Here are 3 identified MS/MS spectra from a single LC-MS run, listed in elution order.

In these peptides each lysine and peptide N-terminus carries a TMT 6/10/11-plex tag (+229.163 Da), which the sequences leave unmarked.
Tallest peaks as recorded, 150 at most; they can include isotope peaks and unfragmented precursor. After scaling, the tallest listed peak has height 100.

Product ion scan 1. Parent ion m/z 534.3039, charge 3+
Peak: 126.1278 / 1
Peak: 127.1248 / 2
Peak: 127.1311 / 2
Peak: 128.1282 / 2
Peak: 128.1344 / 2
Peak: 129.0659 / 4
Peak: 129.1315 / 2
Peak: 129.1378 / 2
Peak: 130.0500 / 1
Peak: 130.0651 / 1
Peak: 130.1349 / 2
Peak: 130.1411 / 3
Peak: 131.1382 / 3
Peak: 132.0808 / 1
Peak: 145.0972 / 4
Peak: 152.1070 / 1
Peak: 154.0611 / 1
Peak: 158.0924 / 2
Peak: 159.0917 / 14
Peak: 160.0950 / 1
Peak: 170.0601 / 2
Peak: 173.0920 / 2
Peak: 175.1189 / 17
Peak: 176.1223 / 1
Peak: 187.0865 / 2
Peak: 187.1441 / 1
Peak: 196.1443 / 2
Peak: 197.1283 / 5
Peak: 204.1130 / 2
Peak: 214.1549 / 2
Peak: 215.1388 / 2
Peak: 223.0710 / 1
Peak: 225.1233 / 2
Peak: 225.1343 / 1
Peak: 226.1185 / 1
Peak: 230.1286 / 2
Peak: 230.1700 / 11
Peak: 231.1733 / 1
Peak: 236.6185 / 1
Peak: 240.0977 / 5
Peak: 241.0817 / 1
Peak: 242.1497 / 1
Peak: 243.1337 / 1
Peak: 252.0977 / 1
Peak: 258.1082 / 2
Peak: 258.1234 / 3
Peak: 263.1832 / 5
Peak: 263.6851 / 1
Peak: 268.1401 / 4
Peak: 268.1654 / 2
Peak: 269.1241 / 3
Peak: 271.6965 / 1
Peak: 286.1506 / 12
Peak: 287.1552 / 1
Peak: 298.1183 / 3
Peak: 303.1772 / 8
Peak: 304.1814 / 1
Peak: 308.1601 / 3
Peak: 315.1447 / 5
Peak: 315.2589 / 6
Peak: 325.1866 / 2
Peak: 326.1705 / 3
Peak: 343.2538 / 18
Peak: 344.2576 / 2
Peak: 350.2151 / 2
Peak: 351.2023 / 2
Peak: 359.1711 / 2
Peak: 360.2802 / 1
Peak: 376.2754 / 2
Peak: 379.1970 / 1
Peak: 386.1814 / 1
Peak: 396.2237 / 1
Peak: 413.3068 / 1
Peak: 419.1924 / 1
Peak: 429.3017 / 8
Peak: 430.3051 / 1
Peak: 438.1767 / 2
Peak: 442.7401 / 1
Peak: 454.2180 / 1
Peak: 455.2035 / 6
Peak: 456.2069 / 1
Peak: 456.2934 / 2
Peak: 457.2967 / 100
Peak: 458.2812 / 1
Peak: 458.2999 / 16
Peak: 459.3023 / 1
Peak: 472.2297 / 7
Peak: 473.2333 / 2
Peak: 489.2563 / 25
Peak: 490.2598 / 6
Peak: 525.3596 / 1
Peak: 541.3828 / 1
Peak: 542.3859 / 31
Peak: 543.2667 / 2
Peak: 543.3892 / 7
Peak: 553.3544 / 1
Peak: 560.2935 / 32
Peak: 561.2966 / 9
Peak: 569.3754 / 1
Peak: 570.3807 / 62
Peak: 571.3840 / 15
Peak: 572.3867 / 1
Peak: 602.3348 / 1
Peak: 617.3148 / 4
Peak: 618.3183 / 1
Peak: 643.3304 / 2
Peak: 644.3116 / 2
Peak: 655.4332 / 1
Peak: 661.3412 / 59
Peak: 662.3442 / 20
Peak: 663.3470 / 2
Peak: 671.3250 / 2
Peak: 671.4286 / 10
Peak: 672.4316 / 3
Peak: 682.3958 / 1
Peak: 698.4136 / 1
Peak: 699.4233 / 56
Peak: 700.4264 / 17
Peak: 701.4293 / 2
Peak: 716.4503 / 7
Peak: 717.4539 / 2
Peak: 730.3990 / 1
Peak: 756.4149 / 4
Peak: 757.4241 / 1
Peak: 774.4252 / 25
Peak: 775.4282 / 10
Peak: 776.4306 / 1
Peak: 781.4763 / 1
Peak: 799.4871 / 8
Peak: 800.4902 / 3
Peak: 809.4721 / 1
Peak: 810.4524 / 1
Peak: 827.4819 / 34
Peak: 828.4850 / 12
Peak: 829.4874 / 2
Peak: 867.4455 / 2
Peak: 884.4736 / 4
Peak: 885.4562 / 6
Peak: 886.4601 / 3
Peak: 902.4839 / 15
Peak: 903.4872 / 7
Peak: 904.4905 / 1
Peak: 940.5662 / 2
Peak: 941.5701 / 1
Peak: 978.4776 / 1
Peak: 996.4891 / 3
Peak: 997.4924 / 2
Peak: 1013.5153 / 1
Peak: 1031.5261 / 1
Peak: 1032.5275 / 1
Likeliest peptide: LNIEQLTAWQR
Conf.: almost certain, 99%
Modified residues: only the fixed ones; Precursor error: -2.3 ppm; Source protein: Tiggrin (Tig, Q9VMD9); Neutral mass: 1599.890 Da; Order not fixed by the main ion series: none
Ion assignments:
126.1278: reporter
127.1248: reporter
127.1311: reporter
128.1282: reporter
128.1344: reporter
129.1315: reporter
129.1378: reporter
130.1349: reporter
130.1411: reporter
131.1382: reporter
145.0972: int(TA-CO)
158.0924: y1-NH3
159.0917: imm W
160.0950: imm W iso1
173.0920: int(TA)
175.1189: y1
176.1223: y1 iso1
187.1441: int(LT-CO)
197.1283: int(LT-H2O)
214.1549: int(QL-CO)
215.1388: int(LT)
225.1233: int(IE-H2O)
230.1286: int(AW-CO)
230.1700: tag ion
231.1733: tag ion iso1
236.6185: y3-NH3(2+)
240.0977: int(EQ-H2O)
242.1497: int(QL)
243.1337: int(IE)
258.1082: int(EQ)
258.1234: int(AW)
286.1506: y2-NH3
287.1552: y2-NH3 iso1
303.1772: y2
304.1814: y2 iso1
315.1447: int(WQ)
315.2589: a1
343.2538: b1
344.2576: b1 iso1
359.1711: int(TAW)
386.1814: int(AWQ)
429.3017: a2
430.3051: a2 iso1
442.7401: y7-H2O(2+)
457.2967: b2
458.2999: b2 iso1
459.3023: b2 iso2
472.2297: y3-NH3
473.2333: y3-NH3 iso1
489.2563: y3
490.2598: y3 iso1
542.3859: a3
543.2667: y4-NH3
543.3892: a3 iso1
553.3544: b3-NH3
560.2935: y4
561.2966: y4 iso1
570.3807: b3
571.3840: b3 iso1
572.3867: b3 iso2
643.3304: y5-H2O
644.3116: y5-NH3
661.3412: y5
662.3442: y5 iso1
663.3470: y5 iso2
671.4286: a4
672.4316: a4 iso1
682.3958: b4-NH3
699.4233: b4
700.4264: b4 iso1
701.4293: b4 iso2
756.4149: y6-H2O
757.4241: y6-H2O iso1
774.4252: y6
775.4282: y6 iso1
776.4306: y6 iso2
799.4871: a5
800.4902: a5 iso1
809.4721: b5-H2O
810.4524: b5-NH3
827.4819: b5
828.4850: b5 iso1
829.4874: b5 iso2
884.4736: y7-H2O
885.4562: y7-NH3
886.4601: y7-NH3 iso1
902.4839: y7
903.4872: y7 iso1
904.4905: y7 iso2
940.5662: b6
941.5701: b6 iso1
1013.5153: y8-H2O
1031.5261: y8
1032.5275: y8 iso1

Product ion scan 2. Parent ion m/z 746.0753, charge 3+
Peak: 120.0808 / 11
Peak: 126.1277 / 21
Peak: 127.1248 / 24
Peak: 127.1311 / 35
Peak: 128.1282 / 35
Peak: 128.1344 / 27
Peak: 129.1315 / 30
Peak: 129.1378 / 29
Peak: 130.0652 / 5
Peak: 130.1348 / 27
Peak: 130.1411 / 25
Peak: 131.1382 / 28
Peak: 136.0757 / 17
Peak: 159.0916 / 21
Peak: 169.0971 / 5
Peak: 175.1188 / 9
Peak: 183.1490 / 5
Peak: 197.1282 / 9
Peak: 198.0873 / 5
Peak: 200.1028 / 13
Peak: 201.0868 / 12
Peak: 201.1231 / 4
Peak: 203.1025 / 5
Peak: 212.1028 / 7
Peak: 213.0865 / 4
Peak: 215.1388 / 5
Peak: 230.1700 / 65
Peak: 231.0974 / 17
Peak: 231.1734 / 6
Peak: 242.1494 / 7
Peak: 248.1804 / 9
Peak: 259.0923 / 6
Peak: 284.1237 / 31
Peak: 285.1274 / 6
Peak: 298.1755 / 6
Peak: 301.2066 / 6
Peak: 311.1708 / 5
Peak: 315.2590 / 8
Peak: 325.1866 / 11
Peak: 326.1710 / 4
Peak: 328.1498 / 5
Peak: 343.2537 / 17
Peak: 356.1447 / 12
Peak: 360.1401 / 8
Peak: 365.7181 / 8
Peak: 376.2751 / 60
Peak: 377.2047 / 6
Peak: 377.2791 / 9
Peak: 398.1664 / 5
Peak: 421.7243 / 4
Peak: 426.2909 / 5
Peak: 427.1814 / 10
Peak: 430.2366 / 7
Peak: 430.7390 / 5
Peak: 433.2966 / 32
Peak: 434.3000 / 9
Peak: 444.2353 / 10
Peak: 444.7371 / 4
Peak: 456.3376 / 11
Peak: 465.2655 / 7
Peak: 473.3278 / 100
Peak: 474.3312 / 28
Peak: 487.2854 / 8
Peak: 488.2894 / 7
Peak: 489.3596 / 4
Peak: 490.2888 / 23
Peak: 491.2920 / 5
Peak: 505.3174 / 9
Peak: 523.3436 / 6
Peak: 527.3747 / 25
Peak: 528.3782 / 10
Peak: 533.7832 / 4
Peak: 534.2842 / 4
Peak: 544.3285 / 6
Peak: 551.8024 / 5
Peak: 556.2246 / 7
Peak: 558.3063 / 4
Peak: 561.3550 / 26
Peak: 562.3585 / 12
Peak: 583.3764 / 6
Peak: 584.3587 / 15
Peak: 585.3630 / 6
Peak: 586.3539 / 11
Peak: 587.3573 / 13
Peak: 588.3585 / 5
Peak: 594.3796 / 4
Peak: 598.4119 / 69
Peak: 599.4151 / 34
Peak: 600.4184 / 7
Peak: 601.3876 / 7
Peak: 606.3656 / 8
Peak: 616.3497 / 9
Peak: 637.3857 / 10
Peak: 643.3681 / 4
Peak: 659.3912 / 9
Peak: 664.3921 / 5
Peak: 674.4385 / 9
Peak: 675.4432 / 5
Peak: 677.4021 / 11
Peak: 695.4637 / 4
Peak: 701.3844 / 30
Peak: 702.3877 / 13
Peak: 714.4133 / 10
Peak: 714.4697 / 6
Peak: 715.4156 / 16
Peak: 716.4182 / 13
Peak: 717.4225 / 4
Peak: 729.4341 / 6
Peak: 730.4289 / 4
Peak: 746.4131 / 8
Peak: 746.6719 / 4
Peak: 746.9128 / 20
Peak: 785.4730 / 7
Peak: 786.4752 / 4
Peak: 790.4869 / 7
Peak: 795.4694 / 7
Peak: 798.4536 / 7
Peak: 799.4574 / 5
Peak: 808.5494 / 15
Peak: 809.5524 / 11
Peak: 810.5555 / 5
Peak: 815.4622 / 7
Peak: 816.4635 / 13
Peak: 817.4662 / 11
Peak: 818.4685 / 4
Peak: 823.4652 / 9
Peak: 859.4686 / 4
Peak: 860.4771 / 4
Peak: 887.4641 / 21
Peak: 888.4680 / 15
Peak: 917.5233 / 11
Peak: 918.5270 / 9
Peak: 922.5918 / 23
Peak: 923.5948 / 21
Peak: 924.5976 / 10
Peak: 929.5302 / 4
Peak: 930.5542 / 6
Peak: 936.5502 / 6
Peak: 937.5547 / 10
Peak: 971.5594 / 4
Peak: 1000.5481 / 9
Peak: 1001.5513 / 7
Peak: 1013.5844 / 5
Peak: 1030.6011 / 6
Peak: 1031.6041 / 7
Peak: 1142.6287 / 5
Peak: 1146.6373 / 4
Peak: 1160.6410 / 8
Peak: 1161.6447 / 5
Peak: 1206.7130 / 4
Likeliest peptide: M(ox)LPNWLTEEYLQPK
Conf.: almost certain, 99%
Modified residues: oxidation on M1; Precursor error: +1.1 ppm; Neutral mass: 2235.204 Da; Order not fixed by the main ion series: P3-N4, T7-Y10
Ion assignments:
126.1277: reporter
127.1248: reporter
127.1311: reporter
128.1282: reporter
128.1344: reporter
129.1315: reporter
129.1378: reporter
130.1348: reporter
130.1411: reporter
131.1382: reporter
136.0757: imm Y
159.0916: imm W
230.1700: tag ion
231.1734: tag ion iso1
325.1866: int(LPN)
360.1401: int(TEE)
376.2751: y1
377.2047: b1
377.2791: y1 iso1
426.2909: b2-CH4SO
473.3278: y2
474.3312: y2 iso1
490.2888: b2
491.2920: b2 iso1
523.3436: b3-CH4SO
583.3764: y3-H2O
584.3587: y3-NH3
585.3630: y3-NH3 iso1
601.3876: y3
637.3857: b4-CH4SO
701.3844: b4
702.3877: b4 iso1
714.4697: y4
823.4652: b5-CH4SO
859.4686: a5
860.4771: a5 iso1
887.4641: b5
888.4680: b5 iso1
936.5502: b6-CH4SO
1000.5481: b6
1001.5513: b6 iso1

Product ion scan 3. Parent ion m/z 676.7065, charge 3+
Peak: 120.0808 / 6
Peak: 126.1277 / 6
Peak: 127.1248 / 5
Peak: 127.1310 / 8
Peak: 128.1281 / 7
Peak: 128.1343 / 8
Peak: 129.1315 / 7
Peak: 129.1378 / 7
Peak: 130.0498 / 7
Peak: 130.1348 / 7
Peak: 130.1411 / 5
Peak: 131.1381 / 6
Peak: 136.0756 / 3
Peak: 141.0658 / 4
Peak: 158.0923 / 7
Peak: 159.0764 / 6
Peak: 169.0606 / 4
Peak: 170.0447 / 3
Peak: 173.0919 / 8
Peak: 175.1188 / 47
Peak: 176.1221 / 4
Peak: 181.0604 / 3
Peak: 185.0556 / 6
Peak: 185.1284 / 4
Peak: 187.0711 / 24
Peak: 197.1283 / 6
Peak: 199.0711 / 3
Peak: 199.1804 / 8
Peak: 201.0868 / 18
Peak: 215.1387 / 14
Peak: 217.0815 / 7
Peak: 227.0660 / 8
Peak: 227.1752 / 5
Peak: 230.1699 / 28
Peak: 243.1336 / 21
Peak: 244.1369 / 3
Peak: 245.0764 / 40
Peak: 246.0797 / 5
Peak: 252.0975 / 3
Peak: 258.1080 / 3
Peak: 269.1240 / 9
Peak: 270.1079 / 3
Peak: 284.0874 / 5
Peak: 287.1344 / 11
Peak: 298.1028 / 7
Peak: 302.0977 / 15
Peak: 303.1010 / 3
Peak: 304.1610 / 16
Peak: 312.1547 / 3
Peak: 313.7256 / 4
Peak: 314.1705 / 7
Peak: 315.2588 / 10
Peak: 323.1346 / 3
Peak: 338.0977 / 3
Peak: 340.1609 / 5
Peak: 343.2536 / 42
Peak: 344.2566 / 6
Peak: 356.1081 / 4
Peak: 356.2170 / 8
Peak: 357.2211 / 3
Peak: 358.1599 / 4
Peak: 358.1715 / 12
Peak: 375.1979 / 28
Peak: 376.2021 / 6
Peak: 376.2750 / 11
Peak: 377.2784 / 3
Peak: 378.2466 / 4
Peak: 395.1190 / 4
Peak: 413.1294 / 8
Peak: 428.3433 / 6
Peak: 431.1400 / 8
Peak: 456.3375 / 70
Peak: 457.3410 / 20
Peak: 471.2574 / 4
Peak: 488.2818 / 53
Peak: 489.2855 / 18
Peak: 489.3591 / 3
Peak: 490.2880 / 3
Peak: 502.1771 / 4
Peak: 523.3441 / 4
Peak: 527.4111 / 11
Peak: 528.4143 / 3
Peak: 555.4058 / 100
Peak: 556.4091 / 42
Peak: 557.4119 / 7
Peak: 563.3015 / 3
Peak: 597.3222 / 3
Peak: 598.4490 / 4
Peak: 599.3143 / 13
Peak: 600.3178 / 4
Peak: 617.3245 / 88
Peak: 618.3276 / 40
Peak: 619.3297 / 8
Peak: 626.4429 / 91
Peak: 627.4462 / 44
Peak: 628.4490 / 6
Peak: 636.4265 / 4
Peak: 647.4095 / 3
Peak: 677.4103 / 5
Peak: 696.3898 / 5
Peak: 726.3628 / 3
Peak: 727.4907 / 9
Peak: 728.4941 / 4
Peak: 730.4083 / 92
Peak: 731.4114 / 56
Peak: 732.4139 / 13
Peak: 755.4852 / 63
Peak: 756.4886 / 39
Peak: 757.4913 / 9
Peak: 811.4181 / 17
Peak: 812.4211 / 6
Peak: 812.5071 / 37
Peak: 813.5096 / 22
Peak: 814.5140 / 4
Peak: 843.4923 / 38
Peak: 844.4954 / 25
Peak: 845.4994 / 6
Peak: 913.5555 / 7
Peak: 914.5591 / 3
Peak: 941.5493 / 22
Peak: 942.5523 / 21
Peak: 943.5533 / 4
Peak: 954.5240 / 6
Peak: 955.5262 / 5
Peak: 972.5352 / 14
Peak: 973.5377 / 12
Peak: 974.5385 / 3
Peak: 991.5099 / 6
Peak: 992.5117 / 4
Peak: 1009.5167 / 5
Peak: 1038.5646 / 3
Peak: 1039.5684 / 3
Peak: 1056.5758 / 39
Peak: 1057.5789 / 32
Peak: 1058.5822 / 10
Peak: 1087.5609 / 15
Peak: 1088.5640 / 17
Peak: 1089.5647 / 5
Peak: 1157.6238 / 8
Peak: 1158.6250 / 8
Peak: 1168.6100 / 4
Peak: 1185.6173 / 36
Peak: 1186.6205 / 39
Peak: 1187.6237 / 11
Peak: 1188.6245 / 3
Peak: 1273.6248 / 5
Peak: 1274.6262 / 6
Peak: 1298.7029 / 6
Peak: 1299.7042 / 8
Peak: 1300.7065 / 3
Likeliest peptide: LLVAEGEDELIELAER
Conf.: almost certain, 99%
Modified residues: only the fixed ones; Precursor error: -0.6 ppm; Source protein: Multiple inositol polyphosphate phosphatase 1 (Mipp2, O96420); Neutral mass: 2027.098 Da; Order not fixed by the main ion series: none
Ion assignments:
126.1277: reporter
127.1248: reporter
127.1310: reporter
128.1281: reporter
128.1343: reporter
129.1315: reporter
129.1378: reporter
130.1348: reporter
130.1411: reporter
131.1381: reporter
158.0923: y1-NH3
159.0764: int(EG-CO)
169.0606: int(EG-H2O)
173.0919: int(AE-CO)
175.1188: y1
176.1221: y1 iso1
185.1284: int(LA)
187.0711: int(EG)
199.1804: int(LI-CO)
201.0868: int(AE)
215.1387: int(EL-CO)
217.0815: int(ED-CO)
227.0660: int(ED-H2O)
227.1752: int(LI)
230.1699: tag ion
243.1336: int(EL)
244.1369: int(EL) iso1
245.0764: int(ED)
246.0797: int(ED) iso1
258.1080: int(AEG)
284.0874: int(GED-H2O)
287.1344: y2-NH3
302.0977: int(GED)
303.1010: int(GED) iso1
304.1610: y2
314.1705: int(ELA)
315.2588: a1
343.2536: b1
344.2566: b1 iso1
356.2170: int(ELI)
357.2211: int(ELI) iso1
358.1599: int(DEL)
358.1715: y3-NH3
375.1979: y3
376.2021: y3 iso1
428.3433: a2
431.1400: int(EGED)
456.3375: b2
457.3410: b2 iso1
471.2574: y4-NH3
488.2818: y4
489.2855: y4 iso1
490.2880: y4 iso2
527.4111: a3
528.4143: a3 iso1
555.4058: b3
556.4091: b3 iso1
557.4119: b3 iso2
598.4490: a4
599.3143: y5-H2O
600.3178: y5-H2O iso1
617.3245: y5
618.3276: y5 iso1
619.3297: y5 iso2
626.4429: b4
627.4462: b4 iso1
628.4490: b4 iso2
727.4907: a5
728.4941: a5 iso1
730.4083: y6
731.4114: y6 iso1
732.4139: y6 iso2
755.4852: b5
756.4886: b5 iso1
757.4913: b5 iso2
812.5071: b6
813.5096: b6 iso1
814.5140: b6 iso2
843.4923: y7
844.4954: y7 iso1
845.4994: y7 iso2
913.5555: a7
914.5591: a7 iso1
941.5493: b7
942.5523: b7 iso1
943.5533: b7 iso2
954.5240: y8-H2O
955.5262: y8-H2O iso1
972.5352: y8
973.5377: y8 iso1
974.5385: y8 iso2
1038.5646: b8-H2O
1039.5684: b8-H2O iso1
1056.5758: b8
1057.5789: b8 iso1
1058.5822: b8 iso2
1087.5609: y9
1088.5640: y9 iso1
1089.5647: y9 iso2
1157.6238: a9
1158.6250: a9 iso1
1185.6173: b9
1186.6205: b9 iso1
1187.6237: b9 iso2
1188.6245: b9 iso3
1273.6248: y11
1274.6262: y11 iso1
1298.7029: b10
1299.7042: b10 iso1
1300.7065: b10 iso2

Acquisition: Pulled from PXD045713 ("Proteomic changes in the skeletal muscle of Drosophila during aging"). Taxon: Drosophila melanogaster. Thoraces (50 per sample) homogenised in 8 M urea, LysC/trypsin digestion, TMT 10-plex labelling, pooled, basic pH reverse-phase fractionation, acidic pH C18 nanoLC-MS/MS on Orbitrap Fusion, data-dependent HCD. Sample details: run type: fraction series; strain: w1118; material: thorax (skeletal muscle), male; mixed conditions: age 1 week and 8 weeks; fraction: 8. Protease for the digest: trypsin. For these measurements the instrument was Orbitrap Fusion and fragmentation was done by HCD.